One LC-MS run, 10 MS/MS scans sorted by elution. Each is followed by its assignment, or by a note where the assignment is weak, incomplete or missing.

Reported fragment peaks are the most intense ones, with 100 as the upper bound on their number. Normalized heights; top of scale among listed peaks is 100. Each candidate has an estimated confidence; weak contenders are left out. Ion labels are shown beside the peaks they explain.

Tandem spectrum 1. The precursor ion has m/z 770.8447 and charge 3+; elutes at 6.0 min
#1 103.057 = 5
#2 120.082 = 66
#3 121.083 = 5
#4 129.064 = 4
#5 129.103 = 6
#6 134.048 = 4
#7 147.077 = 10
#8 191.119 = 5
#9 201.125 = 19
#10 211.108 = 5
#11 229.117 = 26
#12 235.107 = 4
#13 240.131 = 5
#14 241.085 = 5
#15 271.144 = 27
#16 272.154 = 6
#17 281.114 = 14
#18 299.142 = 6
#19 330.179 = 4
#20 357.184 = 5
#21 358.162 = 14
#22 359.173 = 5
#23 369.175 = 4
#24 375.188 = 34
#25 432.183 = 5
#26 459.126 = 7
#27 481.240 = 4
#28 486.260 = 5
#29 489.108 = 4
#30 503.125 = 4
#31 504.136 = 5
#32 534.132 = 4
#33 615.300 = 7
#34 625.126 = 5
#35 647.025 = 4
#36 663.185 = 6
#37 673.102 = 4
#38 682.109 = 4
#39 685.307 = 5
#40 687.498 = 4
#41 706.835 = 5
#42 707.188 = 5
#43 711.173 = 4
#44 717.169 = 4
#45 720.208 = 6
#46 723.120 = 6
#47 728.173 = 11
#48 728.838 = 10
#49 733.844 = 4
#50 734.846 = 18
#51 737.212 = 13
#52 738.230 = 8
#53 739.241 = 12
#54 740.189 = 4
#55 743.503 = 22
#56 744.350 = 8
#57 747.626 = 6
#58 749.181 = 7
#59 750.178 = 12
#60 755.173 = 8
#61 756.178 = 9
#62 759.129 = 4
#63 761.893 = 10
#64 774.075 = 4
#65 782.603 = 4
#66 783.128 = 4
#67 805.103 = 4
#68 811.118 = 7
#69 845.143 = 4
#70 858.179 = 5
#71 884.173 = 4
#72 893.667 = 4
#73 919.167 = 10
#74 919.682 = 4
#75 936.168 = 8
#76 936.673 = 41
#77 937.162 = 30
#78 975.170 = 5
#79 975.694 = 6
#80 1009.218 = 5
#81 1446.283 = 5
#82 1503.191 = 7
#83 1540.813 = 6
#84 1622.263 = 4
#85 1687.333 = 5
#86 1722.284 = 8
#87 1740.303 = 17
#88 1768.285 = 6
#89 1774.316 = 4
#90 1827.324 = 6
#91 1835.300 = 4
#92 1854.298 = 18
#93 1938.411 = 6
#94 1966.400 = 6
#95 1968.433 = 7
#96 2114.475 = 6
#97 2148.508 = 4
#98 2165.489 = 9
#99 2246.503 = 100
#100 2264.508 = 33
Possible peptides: unknown

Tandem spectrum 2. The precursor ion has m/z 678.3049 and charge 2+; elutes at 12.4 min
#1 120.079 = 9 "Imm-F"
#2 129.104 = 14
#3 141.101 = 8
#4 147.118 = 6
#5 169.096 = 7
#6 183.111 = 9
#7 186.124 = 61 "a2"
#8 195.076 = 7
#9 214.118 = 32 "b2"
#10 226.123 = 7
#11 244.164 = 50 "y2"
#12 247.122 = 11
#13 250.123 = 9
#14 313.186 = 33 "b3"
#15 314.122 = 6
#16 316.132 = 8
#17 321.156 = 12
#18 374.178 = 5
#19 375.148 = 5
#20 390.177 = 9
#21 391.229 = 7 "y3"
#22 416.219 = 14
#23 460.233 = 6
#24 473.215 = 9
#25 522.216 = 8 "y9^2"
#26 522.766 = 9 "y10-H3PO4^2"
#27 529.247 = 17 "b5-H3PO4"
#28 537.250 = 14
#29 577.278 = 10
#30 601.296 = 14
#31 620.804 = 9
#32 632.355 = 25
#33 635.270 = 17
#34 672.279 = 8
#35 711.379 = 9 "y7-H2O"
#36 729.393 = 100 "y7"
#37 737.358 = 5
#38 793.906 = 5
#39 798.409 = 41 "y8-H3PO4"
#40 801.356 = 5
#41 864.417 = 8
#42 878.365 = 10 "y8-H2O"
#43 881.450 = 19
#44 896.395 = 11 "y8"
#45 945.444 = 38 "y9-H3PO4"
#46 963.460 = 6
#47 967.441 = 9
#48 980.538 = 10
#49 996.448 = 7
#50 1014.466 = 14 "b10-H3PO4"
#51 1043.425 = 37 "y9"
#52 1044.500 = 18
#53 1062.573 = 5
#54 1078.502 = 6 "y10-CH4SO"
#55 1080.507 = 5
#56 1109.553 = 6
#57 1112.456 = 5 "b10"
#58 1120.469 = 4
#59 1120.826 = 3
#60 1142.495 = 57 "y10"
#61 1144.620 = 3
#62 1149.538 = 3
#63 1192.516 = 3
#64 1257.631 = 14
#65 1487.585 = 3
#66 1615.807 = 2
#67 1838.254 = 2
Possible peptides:
#1 NVVM[Oxidation]S[Phospho]PPGSFPK (0.99)
Calculated monoisotopic mass: 1354.5992 Da
Matched intensity: 58%
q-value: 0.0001
Order not fixed by the main ion series: N1-V2, P6-S9, P11-K12

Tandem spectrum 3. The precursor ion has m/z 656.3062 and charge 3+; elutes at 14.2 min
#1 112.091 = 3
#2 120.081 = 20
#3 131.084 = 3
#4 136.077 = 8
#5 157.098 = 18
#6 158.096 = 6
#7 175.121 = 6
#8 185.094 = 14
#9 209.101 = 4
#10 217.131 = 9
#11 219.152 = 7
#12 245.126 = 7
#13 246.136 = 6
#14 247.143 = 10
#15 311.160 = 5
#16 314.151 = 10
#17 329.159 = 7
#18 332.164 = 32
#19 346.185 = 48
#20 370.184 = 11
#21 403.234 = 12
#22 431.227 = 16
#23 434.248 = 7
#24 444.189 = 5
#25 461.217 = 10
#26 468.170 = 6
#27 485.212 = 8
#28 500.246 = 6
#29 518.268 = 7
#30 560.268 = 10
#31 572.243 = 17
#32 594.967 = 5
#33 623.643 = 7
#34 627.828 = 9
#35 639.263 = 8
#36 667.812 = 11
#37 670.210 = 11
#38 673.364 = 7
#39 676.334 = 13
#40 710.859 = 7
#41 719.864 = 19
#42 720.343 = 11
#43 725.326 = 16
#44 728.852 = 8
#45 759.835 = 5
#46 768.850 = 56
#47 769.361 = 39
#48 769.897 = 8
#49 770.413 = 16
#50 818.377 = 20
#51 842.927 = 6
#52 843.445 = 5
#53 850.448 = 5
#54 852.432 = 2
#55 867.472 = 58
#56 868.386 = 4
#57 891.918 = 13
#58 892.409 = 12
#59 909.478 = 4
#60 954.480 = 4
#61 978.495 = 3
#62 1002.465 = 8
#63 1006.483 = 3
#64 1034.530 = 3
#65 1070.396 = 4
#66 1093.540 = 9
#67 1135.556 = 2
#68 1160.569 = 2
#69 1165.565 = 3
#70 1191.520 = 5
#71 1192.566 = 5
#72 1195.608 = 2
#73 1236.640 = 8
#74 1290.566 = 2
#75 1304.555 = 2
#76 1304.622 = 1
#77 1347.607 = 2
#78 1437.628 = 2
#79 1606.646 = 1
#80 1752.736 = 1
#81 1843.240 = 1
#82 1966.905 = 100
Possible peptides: none found

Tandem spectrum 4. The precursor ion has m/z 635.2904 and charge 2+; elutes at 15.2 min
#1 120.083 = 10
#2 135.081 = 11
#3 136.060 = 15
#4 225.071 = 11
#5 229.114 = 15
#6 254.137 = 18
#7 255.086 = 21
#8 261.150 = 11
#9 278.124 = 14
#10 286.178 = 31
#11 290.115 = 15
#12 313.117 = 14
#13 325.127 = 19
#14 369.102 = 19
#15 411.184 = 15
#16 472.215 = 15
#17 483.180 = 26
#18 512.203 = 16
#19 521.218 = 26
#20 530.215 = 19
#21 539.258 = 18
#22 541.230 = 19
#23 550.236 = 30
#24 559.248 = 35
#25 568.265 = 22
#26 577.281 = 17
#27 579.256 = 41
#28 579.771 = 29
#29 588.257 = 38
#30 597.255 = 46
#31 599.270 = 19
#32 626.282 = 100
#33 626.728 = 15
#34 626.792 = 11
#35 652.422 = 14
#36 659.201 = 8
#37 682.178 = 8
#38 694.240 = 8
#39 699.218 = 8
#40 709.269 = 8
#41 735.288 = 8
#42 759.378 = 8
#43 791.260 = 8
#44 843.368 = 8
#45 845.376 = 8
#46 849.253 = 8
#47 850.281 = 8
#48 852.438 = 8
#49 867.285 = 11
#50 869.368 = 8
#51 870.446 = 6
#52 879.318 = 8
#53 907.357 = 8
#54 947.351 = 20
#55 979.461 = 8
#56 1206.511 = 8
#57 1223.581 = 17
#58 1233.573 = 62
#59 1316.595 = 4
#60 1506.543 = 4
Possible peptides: no peptide assigned

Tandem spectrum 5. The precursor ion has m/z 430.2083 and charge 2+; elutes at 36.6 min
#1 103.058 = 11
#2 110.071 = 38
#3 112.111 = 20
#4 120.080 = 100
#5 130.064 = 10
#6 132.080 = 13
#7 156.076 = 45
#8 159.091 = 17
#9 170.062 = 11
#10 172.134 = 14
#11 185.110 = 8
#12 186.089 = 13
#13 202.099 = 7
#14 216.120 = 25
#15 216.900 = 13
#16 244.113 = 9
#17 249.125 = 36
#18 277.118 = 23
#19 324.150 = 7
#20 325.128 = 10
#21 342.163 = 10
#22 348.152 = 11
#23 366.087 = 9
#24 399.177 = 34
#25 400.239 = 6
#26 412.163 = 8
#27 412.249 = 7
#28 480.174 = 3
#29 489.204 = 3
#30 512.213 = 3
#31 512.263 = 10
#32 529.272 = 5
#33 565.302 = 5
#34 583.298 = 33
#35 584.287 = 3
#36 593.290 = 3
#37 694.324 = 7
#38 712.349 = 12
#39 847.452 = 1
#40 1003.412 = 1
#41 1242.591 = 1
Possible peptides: unknown

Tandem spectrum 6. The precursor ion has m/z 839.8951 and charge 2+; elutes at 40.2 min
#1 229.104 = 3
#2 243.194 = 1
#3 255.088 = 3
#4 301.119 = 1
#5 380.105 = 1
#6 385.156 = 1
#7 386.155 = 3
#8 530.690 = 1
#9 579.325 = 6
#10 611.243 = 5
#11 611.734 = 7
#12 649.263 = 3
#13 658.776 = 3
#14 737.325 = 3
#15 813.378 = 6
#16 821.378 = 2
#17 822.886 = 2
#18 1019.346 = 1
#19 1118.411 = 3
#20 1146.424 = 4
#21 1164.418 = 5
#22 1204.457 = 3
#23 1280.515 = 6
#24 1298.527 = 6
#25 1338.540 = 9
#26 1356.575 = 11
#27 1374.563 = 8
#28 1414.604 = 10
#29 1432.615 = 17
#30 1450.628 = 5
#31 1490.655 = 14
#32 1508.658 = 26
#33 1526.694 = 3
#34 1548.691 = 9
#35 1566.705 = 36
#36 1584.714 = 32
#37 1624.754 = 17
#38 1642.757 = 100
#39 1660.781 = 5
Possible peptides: no confident match

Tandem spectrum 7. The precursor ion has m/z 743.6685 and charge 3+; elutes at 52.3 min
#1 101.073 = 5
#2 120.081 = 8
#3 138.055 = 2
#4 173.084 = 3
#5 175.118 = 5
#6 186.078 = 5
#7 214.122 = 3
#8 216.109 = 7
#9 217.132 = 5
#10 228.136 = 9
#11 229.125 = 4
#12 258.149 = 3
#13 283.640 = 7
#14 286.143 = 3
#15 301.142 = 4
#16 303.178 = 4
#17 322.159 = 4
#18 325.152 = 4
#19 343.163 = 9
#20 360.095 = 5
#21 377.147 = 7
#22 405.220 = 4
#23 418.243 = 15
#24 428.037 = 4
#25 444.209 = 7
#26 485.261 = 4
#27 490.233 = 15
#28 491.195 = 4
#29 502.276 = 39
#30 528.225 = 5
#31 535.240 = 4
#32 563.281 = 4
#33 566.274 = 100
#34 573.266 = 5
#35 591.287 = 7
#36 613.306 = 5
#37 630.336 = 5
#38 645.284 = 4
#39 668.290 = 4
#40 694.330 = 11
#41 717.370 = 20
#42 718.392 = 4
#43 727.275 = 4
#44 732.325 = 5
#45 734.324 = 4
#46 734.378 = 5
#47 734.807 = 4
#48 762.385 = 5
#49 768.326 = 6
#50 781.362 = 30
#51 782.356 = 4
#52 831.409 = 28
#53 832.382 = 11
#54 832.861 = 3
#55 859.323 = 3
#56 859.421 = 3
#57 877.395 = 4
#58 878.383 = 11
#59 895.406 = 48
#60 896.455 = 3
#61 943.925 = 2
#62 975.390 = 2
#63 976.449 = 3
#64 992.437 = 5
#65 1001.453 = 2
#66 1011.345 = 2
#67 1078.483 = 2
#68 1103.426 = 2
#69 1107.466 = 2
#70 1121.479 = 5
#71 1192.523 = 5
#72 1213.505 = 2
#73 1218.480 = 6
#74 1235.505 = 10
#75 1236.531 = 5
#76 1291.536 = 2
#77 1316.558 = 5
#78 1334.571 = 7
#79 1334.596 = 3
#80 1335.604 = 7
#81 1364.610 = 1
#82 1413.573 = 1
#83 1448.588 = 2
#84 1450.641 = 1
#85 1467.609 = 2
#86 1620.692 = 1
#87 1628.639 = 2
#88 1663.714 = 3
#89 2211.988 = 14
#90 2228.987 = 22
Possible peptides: no confident match

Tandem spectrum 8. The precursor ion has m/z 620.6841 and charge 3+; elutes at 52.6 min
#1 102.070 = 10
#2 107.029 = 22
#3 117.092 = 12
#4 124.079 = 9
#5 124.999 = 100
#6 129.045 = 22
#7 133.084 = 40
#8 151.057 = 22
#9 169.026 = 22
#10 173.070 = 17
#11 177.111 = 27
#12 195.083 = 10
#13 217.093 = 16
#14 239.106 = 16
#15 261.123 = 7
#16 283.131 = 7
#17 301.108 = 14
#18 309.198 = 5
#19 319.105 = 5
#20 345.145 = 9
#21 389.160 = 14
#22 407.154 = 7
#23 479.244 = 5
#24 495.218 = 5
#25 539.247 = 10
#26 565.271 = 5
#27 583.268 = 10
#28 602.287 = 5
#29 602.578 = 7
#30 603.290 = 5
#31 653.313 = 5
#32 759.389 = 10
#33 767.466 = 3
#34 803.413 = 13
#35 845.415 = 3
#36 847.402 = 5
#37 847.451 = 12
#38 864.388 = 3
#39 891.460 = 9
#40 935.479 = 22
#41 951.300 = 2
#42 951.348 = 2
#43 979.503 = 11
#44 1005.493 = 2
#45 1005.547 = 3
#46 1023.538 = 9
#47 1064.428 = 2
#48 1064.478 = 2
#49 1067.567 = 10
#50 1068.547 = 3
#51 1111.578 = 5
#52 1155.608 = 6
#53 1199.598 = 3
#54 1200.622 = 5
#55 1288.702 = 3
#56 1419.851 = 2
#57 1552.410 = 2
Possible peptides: unassigned

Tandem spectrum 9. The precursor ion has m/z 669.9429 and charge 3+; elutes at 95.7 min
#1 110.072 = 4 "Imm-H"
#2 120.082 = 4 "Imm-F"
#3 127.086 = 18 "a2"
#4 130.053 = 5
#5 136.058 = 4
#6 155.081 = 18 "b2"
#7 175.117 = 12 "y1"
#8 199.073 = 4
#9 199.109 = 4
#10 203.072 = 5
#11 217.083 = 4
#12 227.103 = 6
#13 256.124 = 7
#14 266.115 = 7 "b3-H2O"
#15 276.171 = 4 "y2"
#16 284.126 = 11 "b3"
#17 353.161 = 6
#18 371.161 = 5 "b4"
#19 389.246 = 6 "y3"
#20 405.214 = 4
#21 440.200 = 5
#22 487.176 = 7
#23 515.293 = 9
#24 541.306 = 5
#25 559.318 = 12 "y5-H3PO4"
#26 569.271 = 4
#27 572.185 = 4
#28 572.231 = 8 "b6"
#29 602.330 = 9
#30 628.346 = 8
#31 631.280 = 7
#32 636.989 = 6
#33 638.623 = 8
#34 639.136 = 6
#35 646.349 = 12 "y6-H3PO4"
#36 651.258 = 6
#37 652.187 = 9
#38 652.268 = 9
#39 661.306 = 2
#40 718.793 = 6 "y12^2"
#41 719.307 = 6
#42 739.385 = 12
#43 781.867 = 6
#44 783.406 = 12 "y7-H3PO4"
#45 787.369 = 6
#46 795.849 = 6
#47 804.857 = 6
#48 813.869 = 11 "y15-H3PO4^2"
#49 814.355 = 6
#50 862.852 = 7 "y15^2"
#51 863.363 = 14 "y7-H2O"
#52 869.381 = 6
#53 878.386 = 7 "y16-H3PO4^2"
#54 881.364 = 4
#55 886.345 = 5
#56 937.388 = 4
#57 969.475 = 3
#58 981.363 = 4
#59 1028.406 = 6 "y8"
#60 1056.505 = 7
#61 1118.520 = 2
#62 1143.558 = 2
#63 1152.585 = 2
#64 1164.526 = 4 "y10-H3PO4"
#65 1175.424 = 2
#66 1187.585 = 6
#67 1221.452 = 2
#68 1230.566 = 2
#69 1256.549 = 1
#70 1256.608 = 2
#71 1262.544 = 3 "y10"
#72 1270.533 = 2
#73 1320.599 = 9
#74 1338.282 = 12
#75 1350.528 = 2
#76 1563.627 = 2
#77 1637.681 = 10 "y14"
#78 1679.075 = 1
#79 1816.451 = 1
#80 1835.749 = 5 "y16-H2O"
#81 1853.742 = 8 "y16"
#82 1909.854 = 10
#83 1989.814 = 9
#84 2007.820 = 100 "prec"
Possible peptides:
#1 GPESSNSSSFM[Oxidation]HSTS[Phospho]LTR (0.60)
#2 GPESSNSSSFM[Oxidation]HST[Phospho]SLTR (0.35)
Localization is not certain.

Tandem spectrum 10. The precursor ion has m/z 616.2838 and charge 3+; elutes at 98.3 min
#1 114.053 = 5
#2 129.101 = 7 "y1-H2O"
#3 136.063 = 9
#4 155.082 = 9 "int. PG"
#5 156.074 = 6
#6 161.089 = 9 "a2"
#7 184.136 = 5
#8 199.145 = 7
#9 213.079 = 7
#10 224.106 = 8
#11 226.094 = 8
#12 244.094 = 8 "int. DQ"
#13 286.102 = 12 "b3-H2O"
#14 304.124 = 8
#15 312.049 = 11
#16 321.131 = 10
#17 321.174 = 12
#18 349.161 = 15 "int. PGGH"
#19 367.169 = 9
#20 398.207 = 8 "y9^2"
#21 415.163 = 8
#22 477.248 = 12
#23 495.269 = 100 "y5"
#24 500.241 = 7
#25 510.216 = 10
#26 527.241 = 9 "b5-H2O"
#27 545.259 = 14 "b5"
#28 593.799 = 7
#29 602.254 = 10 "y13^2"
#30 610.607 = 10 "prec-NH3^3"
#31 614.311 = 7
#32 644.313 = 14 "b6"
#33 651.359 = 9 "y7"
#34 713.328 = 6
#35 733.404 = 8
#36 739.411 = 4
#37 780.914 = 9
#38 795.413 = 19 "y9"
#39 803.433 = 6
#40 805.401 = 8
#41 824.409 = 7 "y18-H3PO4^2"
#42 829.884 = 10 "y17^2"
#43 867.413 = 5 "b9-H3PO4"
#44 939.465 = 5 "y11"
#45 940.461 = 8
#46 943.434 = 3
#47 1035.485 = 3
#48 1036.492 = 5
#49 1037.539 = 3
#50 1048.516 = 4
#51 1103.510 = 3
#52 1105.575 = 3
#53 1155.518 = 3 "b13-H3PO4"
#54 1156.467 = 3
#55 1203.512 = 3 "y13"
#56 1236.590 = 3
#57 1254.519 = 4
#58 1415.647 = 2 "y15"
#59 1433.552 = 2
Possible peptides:
#1 TSDQLVS[Phospho]PGSGSGVPGGHK (0.95)
#2 TSDQLVSPGS[Phospho]GSGVPGGHK (0.05)
Localization is not certain.
Calculated monoisotopic mass: 1845.8258 Da
Matched intensity: 54%
Order not fixed by the main ion series: T1-S2, D3-Q4, S7-P8, G9-S10, G11-S12, G13-V14, P15-K19

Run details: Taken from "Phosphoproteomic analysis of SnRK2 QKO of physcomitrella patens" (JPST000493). Conditions of this sample: organism: Physcomitrella patens. The digestion used trypsin. MS instrument: TripleTOF 5600.